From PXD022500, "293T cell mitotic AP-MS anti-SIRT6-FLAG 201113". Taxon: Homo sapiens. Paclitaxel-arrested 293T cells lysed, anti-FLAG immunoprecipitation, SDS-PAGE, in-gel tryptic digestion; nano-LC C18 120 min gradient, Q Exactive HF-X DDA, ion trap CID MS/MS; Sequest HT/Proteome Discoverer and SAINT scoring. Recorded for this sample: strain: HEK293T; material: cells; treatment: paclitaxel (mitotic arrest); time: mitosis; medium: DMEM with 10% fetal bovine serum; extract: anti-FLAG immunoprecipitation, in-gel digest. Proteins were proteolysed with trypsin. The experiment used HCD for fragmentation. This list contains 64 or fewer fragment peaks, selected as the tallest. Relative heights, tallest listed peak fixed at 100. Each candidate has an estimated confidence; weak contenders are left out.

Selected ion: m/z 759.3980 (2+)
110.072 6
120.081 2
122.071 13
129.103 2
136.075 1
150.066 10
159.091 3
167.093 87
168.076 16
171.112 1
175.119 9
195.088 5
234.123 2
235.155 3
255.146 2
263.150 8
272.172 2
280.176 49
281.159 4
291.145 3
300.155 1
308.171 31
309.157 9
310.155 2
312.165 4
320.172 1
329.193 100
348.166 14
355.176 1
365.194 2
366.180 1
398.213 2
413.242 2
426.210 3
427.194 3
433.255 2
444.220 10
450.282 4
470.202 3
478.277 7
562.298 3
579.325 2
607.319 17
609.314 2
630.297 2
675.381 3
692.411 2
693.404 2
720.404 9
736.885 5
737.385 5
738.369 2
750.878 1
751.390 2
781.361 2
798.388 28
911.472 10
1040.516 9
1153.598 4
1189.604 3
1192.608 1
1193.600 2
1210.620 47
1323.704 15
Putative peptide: H(cam)LGLEIPAWDGPR
Match confidence: 75%
Other contenders: (cam)-HLGLEIPAWDGPR (confidence 15%)
Localization is not certain.
Protein's organism: Homo sapiens | Precursor neutral mass: 1516.781 Da
Interpreted peaks, taking the likeliest candidate:
110.072: H immonium
159.091: W immonium
167.093: a1+
171.112: internal LG
175.119: y1+
255.146: y2-NH3+
272.172: y2+
280.176: a2+
300.155: internal GLE
308.171: b2+
312.165: y3-NH3+
329.193: y3+
355.176: internal PAW
365.194: b3+
413.242: internal LGLE
426.210: y4-H2O+
427.194: y4-NH3+
444.220: y4+
450.282: a4+
470.202: internal PAWD
478.277: b4+
579.325: a5+
607.319: b5+
630.297: y5+
692.411: a6+
720.404: b6+
750.878: precursor-NH3++
781.361: y7-NH3+
798.388: y7+
911.472: y8+
1040.516: y9+
1153.598: y10+
1189.604: b10+
1192.608: y11-H2O+
1193.600: y11-NH3+
1210.620: y11+
1323.704: y12+